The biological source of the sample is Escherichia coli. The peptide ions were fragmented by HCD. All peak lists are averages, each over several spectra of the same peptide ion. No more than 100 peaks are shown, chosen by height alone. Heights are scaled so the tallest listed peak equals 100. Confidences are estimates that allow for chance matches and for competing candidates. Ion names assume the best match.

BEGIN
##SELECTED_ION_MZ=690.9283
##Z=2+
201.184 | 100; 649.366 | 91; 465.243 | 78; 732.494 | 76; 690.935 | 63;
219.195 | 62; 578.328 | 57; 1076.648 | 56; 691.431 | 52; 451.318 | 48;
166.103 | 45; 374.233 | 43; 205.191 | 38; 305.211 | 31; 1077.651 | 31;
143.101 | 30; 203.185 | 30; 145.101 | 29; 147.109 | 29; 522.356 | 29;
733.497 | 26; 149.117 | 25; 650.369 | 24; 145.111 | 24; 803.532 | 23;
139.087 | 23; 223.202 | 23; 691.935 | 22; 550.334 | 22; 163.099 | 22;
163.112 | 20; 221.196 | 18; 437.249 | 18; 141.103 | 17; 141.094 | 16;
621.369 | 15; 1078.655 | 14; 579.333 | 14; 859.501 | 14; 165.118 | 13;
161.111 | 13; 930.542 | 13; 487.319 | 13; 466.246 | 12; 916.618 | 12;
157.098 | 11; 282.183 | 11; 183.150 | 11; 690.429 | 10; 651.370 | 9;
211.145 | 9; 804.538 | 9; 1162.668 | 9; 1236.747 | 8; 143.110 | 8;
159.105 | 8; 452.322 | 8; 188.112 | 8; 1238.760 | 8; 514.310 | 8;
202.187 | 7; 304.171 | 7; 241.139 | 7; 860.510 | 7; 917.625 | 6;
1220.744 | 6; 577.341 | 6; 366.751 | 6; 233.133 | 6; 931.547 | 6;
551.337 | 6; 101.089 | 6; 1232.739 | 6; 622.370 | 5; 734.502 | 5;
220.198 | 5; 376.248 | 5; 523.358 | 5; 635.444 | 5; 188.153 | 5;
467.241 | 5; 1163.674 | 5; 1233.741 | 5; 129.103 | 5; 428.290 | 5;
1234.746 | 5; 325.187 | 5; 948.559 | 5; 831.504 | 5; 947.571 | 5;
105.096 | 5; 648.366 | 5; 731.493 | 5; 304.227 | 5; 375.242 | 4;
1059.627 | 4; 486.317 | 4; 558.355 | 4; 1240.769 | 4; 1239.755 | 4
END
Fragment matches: 649.37 b3 | 465.24 b1 | 732.49 y4 | 690.94 precursor++ | 578.33 b2 | 691.43 precursor++ M+1 | 451.32 y1 | 305.21 intact tag | 522.36 y2 | 733.50 y4 M+1 | 650.37 b3 M+1 | 803.53 y5 | 691.94 precursor++ M+2 | 550.33 a2 | 437.25 a1 | 621.37 a3 | 579.33 b2 M+1 | 859.50 b5 | 930.54 b6 | 466.25 b1 M+1 | 916.62 y6 | 282.18 internal LAP | 651.37 b3 M+2 | 804.54 y5 M+1 | 452.32 y1 M+1 | 860.51 b5 M+1 | 917.63 y6 M+1 | 366.75 y4++ | 931.55 b6 M+1 | 551.34 a2 M+1 | 622.37 a3 M+1 | 734.50 y4 M+2 | 523.36 y2 M+1 | 635.44 y3 | 467.24 b1 M+2 | 831.50 a5
Best candidate: [iTRAQ8plex]-C[Carbamidomethyl]LAPLAK[iTRAQ8plex]
P(correct): 99%
Modifications: an iTRAQ 8-plex tag on the N-terminus, carbamidomethylation on C1 and an iTRAQ 8-plex tag on K7; Formula: C48[13C]14H109N15[15N]2O15S; Monoisotopic mass: 1379.8420 Da; Taxon: Escherichia coli